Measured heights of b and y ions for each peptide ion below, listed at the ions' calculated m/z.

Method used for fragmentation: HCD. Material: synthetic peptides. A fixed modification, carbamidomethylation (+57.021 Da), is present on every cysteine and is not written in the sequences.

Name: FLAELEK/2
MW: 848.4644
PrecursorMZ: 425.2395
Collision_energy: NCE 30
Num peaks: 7
147.113 258 y1
261.160 139 b2
276.155 85 y2
389.239 160 y3
518.282 78 y4
589.319 999 y5
702.403 269 y6

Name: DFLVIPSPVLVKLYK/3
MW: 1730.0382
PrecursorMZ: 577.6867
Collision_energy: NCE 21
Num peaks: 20
147.113 5 y1
263.103 400 b2
310.176 2 y2
376.187 355 b3
423.260 2 y3
475.255 220 b4
480.318 52 y8 2+
523.834 20 y9 2+
551.355 8 y4
572.360 999 y10 2+
588.339 65 b5
628.902 785 y11 2+
650.424 7 y5
678.437 527 y12 2+
734.979 487 y13 2+
763.508 8 y6
959.629 29 y8
1046.661 10 y9
1143.714 81 y10
1256.798 2 y11

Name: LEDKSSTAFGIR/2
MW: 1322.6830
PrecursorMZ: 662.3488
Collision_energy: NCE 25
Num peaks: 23
175.119 111 y1
243.134 172 b2
288.203 14 y2
345.224 88 y3
358.161 141 b3
483.772 229 y9 2+
486.256 138 b4
492.293 79 y4
541.285 999 y10 2+
563.330 111 y5
573.288 129 b5
605.807 249 y11 2+
660.320 39 b6
664.378 144 y6
751.410 355 y7
761.368 30 b7
832.405 12 b8
838.442 868 y8
966.537 124 y9
979.473 19 b9
1081.564 246 y10
1149.579 42 b11
1210.606 15 y11

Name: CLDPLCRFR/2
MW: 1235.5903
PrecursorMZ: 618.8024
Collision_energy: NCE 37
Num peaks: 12
175.119 102 y1
274.122 48 b2
319.663 10 y4 2+
322.187 28 y2
376.205 10 y5 2+
389.149 50 b3
424.732 999 y6 2+
478.288 8 y3
482.245 8 y7 2+
638.319 14 y4
751.403 14 y5
848.456 27 y6

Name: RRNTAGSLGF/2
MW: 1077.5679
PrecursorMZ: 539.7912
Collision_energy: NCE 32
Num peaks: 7
166.086 695 y1
223.108 999 y2
328.683 115 b6 2+
336.192 145 y3
372.199 454 b7 2+
428.741 411 b8 2+
457.252 863 b9 2+

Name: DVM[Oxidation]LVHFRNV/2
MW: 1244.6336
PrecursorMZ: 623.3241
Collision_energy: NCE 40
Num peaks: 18
118.086 15 y1
215.103 464 b2
232.129 42 y2
336.682 237 y5 2+
362.138 701 b3
386.217 72 y6 2+
388.230 158 y3
442.759 31 y7 2+
475.222 74 b4
507.763 15 b8 2+
516.276 32 y8 2+
535.299 435 y4
574.291 65 b5
672.358 999 y5
711.349 8 b6
771.426 500 y6
884.510 320 y7
1031.546 19 y8

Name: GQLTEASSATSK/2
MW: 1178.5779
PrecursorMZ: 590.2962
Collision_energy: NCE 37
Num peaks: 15
147.113 51 y1
186.087 999 b2
234.145 136 y2
299.171 103 b3
326.169 48 y7 2+
335.193 190 y3
400.219 15 b4
406.230 96 y4
493.262 120 y5
580.294 220 y6
651.331 313 y7
780.373 257 y8
845.400 15 b9
881.421 420 y9
994.505 209 y10

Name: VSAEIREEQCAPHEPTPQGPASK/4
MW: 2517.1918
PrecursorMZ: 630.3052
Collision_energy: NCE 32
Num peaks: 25
147.113 47 y1
187.108 163 b2
234.145 70 y2
342.687 45 y7 2+
402.235 53 y4
441.738 22 y9 2+
459.256 117 y5
574.788 18 y11 2+
587.315 19 y6
612.284 21 b16 3+
623.315 114 y12 2+
644.635 14 b17 3+
684.367 163 y7
711.344 137 y19 3+
738.849 33 y14 2+
754.352 99 b13 2+
754.359 99 y20 3+
778.038 517 y21 3+
785.415 48 y8
807.048 999 y22 3+
818.873 32 b14 2+
882.468 344 y9
1009.971 35 y18 2+
1011.511 59 y10
1245.622 26 y12

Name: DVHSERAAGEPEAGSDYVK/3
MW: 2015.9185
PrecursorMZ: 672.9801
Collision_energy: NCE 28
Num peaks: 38
147.113 204 y1
215.103 39 b2
246.181 98 y2
352.162 317 b3
362.672 28 b6 2+
398.191 40 b7 2+
409.245 141 y3
433.709 115 b8 2+
439.194 38 b4
462.220 57 b9 2+
483.232 999 y9 2+
524.271 10 y4
526.741 752 b10 2+
575.268 67 b11 2+
576.264 10 y11 2+
611.304 29 y5
639.789 220 b12 2+
668.325 199 y6
675.308 134 b13 2+
703.818 40 b14 2+
725.352 57 y14 2+
739.362 283 y7
747.334 42 b15 2+
789.873 122 y15 2+
795.374 46 b7
804.848 332 b16 2+
833.389 835 y16 2+
866.411 45 b8
868.405 116 y8
886.380 137 b17 2+
901.919 328 y17 2+
923.433 50 b9
935.914 47 b18 2+
965.457 461 y9
1052.476 505 b10
1094.500 11 y10
1151.521 47 y11
1222.559 9 y12

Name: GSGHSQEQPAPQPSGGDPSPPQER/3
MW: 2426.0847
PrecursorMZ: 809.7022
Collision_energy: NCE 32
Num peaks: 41
175.119 33 y1
265.140 6 y4 2+
304.162 13 y2
313.666 99 y5 2+
339.141 30 b4
342.141 9 b7 2+
405.709 50 y7 2+
406.170 54 b8 2+
426.173 36 b5
454.696 106 b9 2+
463.222 9 y8 2+
490.215 104 b10 2+
529.273 40 y4
538.741 32 b11 2+
554.232 48 b6
602.771 18 b12 2+
612.286 363 y12 2+
626.326 159 y5
651.297 11 b13 2+
676.315 10 y13 2+
683.274 99 b7
694.813 6 b14 2+
713.358 33 y6
724.842 167 y14 2+
760.360 10 y15 2+
808.887 33 y16 2+
810.410 999 y7
811.333 270 b8
908.386 35 b9
925.437 29 y8
979.423 459 b10
982.459 37 y9
1039.480 104 y10
1076.476 12 b11
1126.512 78 y11
1204.534 138 b12
1223.565 587 y12
1351.624 15 y13
1388.619 5 b14
1448.676 114 y14
1519.714 6 y15

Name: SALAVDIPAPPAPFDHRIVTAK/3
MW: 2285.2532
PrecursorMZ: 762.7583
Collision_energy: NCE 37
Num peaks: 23
147.113 84 y1
159.076 143 b2
218.150 39 y2
272.160 539 b3
319.198 76 y3
343.198 313 b4
412.759 26 y7 2+
418.266 23 y4
442.266 48 b5
557.293 69 b6
592.333 194 y10 2+
627.851 49 y11 2+
676.378 186 y12 2+
724.904 999 y13 2+
760.423 36 y14 2+
808.949 53 y15 2+
824.510 416 y7
1183.658 218 y10
1254.695 53 y11
1351.748 188 y12
1448.801 121 y13
1519.838 19 y14
1616.891 33 y15